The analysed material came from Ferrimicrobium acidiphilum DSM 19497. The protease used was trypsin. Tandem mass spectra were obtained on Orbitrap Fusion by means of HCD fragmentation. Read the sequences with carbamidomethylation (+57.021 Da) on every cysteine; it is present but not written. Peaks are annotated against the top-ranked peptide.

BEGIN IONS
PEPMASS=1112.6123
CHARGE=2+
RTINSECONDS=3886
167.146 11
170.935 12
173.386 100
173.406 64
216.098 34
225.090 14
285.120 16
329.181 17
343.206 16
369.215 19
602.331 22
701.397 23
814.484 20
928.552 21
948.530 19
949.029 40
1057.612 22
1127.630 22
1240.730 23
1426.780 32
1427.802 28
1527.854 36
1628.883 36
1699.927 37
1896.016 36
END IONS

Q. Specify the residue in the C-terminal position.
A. Arginine (R)

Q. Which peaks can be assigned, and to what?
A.
343.206: y3 +PAR
602.331: y6 +SAT
701.397: y7 +V
814.484: y8 +I
1127.630: y11 +AEI
1240.730: y12 +L
1426.780: y14 +GE
1527.854: y15 +T
1628.883: y16 +T
1699.927: y17 +A
1896.016: y19 +PV
948.530: y19^2
216.098: b2 +SQ
329.181: b3 +L
369.215: int. PVAT
949.029: y19^2 M+1

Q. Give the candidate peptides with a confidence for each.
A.
* SQLPVATTGELAEIIVSATPAR	0.99

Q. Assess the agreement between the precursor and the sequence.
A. Against the calculated m/z of 1112.6128, the error is -0.5 ppm.